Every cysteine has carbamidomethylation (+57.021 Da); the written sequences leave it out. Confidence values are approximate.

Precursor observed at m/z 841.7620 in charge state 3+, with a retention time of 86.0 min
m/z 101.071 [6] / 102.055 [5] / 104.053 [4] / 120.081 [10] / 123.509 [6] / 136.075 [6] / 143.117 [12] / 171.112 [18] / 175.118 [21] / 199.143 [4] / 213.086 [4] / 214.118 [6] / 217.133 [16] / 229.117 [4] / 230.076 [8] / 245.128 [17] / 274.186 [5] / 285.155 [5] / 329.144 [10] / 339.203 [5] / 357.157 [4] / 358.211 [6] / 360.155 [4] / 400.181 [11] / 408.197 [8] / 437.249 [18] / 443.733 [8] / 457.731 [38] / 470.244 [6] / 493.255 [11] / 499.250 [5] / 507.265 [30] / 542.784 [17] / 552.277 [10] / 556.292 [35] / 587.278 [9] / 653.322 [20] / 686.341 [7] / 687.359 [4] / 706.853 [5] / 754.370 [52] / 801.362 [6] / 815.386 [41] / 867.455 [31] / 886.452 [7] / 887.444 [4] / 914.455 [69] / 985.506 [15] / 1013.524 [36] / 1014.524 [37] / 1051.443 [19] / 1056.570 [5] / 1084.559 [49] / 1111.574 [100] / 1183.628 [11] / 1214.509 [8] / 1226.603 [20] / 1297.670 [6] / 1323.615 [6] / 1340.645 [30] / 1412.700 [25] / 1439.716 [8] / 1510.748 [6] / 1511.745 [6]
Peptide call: LSRDDVEVVAVNDPFLTTDYVR 99%
Formula: C111H175N29O38
Calculated mass: 2522.2653 Da
Matched intensity: 89%
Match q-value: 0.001
Species: Marchantia polymorpha
Precursor neutral mass: 2522.264 Da
Order not shown by the fragments: L1-D5
Peak assignments:
| m/z | ion |
|---|---|
| 102.06 | E immonium |
| 120.08 | F immonium |
| 136.08 | Y immonium |
| 143.12 | int(VA-CO) |
| 171.11 | int(VA) |
| 175.12 | y1+ |
| 199.14 | int(VV) |
| 213.09 | int(DP) |
| 214.12 | int(VN) |
| 217.13 | int(PF-CO) |
| 229.12 | int(VE) |
| 230.08 | int(ND) |
| 245.13 | int(PF) |
| 274.19 | y2+ |
| 285.16 | int(AVN) |
| 329.14 | int(VND) |
| 358.21 | int(PFL) |
| 360.16 | int(DPF) |
| 400.18 | int(AVND) |
| 408.20 | b7++ |
| 437.25 | y3+ |
| 457.73 | b8++ |
| 499.25 | y8-NH3++ |
| 507.27 | b9++ |
| 542.78 | b10++ |
| 552.28 | y4+ |
| 556.29 | y9++ |
| 587.28 | b5+ |
| 653.32 | y5+ |
| 686.34 | b6+ |
| 706.85 | b13++ |
| 754.37 | y6+ |
| 815.39 | b7+ |
| 867.46 | y7+ |
| 914.46 | b8+ |
| 1013.52 | b9+ |
| 1014.52 | y8+ |
| 1056.57 | a10+ |
| 1084.56 | b10+ |
| 1111.57 | y9+ |
| 1183.63 | b11+ |
| 1226.60 | y10+ |
| 1297.67 | b12+ |
| 1323.62 | y11-NH3+ |
| 1340.65 | y11+ |
| 1412.70 | b13+ |
| 1439.72 | y12+ |
| 1510.75 | y13+ |
| 1511.75 | y13+ iso1 |

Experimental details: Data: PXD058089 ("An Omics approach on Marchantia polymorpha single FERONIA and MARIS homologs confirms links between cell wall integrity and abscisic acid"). The biological material was derived from Marchantia polymorpha. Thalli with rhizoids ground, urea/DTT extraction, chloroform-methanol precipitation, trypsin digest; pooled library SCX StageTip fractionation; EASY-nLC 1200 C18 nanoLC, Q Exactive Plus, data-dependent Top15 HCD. The protease used was trypsin. Instrument: Q Exactive Plus (fragmentation by HCD).